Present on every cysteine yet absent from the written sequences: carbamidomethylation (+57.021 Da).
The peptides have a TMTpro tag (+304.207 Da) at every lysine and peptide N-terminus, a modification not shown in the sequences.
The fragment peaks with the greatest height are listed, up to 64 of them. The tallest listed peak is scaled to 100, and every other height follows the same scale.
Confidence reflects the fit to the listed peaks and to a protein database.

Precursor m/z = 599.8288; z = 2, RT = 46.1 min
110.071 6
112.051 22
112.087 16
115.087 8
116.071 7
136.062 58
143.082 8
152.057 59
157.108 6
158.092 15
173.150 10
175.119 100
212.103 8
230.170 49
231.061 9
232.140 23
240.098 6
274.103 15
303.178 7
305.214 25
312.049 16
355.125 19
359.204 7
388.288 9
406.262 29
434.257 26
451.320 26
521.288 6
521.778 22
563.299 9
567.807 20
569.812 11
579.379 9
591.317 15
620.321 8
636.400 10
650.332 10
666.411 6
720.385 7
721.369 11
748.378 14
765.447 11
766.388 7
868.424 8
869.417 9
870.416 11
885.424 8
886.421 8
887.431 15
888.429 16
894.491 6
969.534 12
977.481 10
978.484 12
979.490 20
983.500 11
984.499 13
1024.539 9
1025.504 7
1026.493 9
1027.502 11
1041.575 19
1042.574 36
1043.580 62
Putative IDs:
1. ESEAFRR: secure
PTMs: only the fixed ones
Monoisotopic mass: 1197.6427 Da
Mass error: +0.3 ppm
Intensity explained: 26%
Cleavages seen: 5 of 6
Protein: Myomesin-1 (MYOM1, P52179)
Position in protein: 57-63
Protein's organism: Homo sapiens
Precursor neutral mass: 1197.643 Da
Order not fixed by the main ion series: F5-R6
Fragment matches: 175.119 y1 | 434.257 b1 | 521.288 b2 | 650.332 b3 | 721.369 b4 | 1024.539 b6 | 157.108 y1-H2O | 158.092 y1-NH3 | 748.378 y6-NH3 | 406.262 a1 | 591.317 precursor-NH3²⁺ | 112.087 imm. R-NH3 | 305.214 whole tag

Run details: The sample was obtained from Homo sapiens. Digestion was done with trypsin. Instrument: Orbitrap Exploris 480; fragmentation: HCD.